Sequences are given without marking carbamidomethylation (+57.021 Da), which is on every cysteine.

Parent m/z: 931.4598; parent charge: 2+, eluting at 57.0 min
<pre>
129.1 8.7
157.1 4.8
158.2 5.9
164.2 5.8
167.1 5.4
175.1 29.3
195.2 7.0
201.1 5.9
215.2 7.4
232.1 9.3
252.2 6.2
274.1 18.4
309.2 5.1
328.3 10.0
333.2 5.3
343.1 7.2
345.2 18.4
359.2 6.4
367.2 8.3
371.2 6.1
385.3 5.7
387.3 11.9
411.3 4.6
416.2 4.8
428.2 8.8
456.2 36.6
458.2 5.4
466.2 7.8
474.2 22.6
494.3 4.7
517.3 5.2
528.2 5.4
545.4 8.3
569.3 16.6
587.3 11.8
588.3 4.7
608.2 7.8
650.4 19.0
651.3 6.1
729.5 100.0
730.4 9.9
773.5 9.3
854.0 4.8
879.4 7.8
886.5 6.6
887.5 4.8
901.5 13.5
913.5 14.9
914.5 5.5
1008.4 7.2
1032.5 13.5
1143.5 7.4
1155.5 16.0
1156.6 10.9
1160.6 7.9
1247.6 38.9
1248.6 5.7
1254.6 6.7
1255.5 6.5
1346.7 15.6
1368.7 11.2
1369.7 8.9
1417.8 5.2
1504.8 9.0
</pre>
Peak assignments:
m/z 175.1: y1
m/z 416.2: y3
m/z 650.4: y5
m/z 879.4: y7
m/z 1008.4: y8
m/z 1155.5: y9
m/z 1254.6: y10
m/z 1368.7: y11
m/z 494.3: b5
m/z 608.2: b6
m/z 157.1: y1-H2O
m/z 158.2: y1-NH3
m/z 545.4: y4-H2O
m/z 569.3: y9-H2O 2+
m/z 466.2: a5
m/z 651.3: y5 iso1
m/z 1156.6: y9 iso1
m/z 1255.5: y10 iso1
m/z 1369.7: y11 iso1
Peptide candidates:
  VSLGHNVFENDSFLQR - 0.99
Mods: none | Formula: C82H124N24O26 | Calculated mass: 1860.9119 Da | Bonds covered: 8 of 15 | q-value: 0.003 | Species: Homo sapiens | Precursor neutral mass: 1860.905 Da | Residues the ladder does not order: V1-H5, N10-D11, S12-F13, L14-Q15

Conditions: The biological material was derived from Homo sapiens. Sample details: run type: fraction series; strain: HCCLM3; material: cultured cells; health: hepatocellular carcinoma; medium: DMEM with 10% fetal bovine serum; extract: whole-cell lysate tryptic peptides, high-pH reversed-phase fractionated; fraction: 5. Peptides were generated by digestion with trypsin. Acquisition: HCD on Q Exactive HF. MS2 resolution: low (0.5 m/z tolerance).